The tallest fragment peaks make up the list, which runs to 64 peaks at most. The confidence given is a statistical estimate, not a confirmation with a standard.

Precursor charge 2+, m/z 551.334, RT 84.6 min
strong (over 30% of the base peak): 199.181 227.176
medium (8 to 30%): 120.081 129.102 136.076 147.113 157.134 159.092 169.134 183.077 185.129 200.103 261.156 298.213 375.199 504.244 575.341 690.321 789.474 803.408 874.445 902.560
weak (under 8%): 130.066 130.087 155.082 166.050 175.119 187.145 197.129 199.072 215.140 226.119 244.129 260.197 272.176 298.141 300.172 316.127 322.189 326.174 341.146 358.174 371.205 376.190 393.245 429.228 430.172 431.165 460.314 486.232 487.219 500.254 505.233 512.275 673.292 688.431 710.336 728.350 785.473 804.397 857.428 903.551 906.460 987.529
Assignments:
| m/z | ion |
|---|---|
| 129.102 | y1-H2O |
| 130.087 | y1-NH3 |
| 147.113 | y1 |
| 183.077 | b2-NH3 |
| 200.103 | b2 |
| 260.197 | y2 |
| 460.314 | y4 |
| 575.341 | y5 |
| 688.431 | y6 |
| 789.474 | y7 |
| 902.560 | y8 |
Peptide: AQITLN(deam)SILK - 90%
Modifications: deamidation on N6; Formula: C49H88N12O16; Share of listed intensity explained: 20%; Bond coverage: 7 of 9; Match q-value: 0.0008; Source protein: Phosphoglycerate mutase (PGLYM, Q3S2I9); Location: 64-73; Taxon: Bombyx mori; Observed mass: 1100.653 Da; Residues whose order the peaks leave open: A1-Q2, S7-I8

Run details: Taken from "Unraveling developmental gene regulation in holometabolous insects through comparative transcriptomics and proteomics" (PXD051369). Taxonomy: Bombyx mori. Sample conditions: material: whole animal; time: egg, freshly laid (white); stage: egg. The enzyme used for digestion was trypsin. Fragment spectra were generated by HCD and measured on Orbitrap Exploris 480.